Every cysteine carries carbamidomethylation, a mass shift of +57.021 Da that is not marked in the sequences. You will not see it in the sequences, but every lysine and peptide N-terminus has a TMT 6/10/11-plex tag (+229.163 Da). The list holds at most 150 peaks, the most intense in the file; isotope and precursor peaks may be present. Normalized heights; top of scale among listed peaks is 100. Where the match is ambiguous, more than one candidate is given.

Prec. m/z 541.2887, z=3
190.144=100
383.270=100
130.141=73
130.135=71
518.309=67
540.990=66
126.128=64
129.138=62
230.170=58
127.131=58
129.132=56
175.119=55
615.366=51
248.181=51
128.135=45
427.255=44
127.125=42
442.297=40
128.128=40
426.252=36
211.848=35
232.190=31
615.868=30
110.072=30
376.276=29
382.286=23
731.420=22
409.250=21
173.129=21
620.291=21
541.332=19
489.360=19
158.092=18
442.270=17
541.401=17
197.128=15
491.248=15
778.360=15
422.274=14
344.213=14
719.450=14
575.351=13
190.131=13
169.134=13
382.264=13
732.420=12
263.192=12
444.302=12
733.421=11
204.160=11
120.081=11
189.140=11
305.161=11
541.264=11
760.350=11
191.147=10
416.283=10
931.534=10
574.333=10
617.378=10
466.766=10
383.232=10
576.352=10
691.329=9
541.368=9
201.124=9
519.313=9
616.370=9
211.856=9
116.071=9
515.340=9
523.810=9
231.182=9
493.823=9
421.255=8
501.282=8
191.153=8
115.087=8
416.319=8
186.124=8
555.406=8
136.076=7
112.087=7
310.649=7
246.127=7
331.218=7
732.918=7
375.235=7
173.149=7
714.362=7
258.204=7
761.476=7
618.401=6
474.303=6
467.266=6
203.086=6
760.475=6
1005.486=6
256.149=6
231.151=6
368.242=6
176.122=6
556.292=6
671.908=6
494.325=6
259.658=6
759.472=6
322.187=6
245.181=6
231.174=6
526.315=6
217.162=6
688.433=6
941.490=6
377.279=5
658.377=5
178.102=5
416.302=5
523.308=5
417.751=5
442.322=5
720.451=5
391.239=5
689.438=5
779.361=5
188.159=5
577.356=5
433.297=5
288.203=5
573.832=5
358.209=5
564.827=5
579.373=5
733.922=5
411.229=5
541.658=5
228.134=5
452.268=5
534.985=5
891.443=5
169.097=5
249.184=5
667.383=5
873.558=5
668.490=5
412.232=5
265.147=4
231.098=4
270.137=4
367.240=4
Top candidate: NM[Oxidation]EASLNVPVFR, 99%
Calculated monoisotopic mass: 1620.8497 Da; Share of listed intensity explained: 40%; Backbone bonds with an ion: 11 of 11; Protein match: Dihydrolipoamide acetyltransferase component of pyruvate dehydrogenase complex (Synpcc7942_1068, Q31PC1); Protein's organism: Synechococcus elongatus; Order taken from the database: none
Assignments:
112.087  imm(R-NH3)
120.081  imm(F)
126.128  reporter ion
127.125  reporter ion
127.131  reporter ion
128.128  reporter ion
128.135  reporter ion
129.132  reporter ion
129.138  reporter ion
130.135  reporter ion
130.141  reporter ion
158.092  y1-NH3
175.119  y1
176.122  y1 13C
230.170  intact tag
231.174  intact tag 13C
259.658  y4++
305.161  y2-NH3
322.187  y2
344.213  b1
421.255  y3
491.248  b2
501.282  y4-NH3
518.309  y4
519.313  y4 13C
556.292  b3-CH4SO
617.378  y5
620.291  b3
691.329  b4
714.362  b5-CH4SO
731.420  y6
732.420  y6 13C
733.421  y6 13C2
760.350  b5-H2O
778.360  b5
779.361  b5 13C
891.443  b6
931.534  y8
941.490  b7-CH4SO
1005.486  b7

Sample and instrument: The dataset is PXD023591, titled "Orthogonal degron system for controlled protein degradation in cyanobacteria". Source species: Synechococcus elongatus PCC 7942 = FACHB-805. Experimental condition: strain: PCC 7942; method: TMT labelling, nanoLC-MS/MS Q Exactive HF-X, HCD DDA; mixed conditions: uninduced, 2 h induced, 4 h induced degron system (3 replicates each). Proteins were proteolysed with trypsin.